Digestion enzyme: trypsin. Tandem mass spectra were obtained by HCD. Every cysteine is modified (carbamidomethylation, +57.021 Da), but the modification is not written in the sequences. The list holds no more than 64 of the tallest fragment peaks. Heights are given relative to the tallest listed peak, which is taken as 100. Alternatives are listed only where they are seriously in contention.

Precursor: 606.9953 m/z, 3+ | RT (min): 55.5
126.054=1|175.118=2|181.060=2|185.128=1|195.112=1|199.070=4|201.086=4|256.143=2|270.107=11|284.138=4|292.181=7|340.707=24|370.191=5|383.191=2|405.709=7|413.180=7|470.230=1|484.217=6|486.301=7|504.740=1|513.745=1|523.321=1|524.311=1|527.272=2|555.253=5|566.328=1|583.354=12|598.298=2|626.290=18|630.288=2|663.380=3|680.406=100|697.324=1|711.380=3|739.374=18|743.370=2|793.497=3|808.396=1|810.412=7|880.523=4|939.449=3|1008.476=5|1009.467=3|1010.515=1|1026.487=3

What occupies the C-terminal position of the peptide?
Arginine [R].

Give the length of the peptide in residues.
17 residues in total.

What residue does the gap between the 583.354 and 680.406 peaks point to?
The difference is 97.052, which corresponds to proline (P), residue mass 97.053.

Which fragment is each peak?
175.118 y1
486.301 y4
583.354 y5
292.181 y5^2
680.406 y6
340.707 y6^2
880.523 y8
284.138 b2
413.180 b3
484.217 b4
555.253 b5
626.290 b6
739.374 b7
810.412 b8
939.449 b9
1026.487 b10
566.328 y5-NH3
663.380 y6-NH3
1008.476 b10-H2O
256.143 a2
598.298 a6
711.380 a7
185.128 internal-AL
195.112 internal-PP
201.086 internal-EA

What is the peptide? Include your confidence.
PWEAAALAESLPPPTLR (0.99)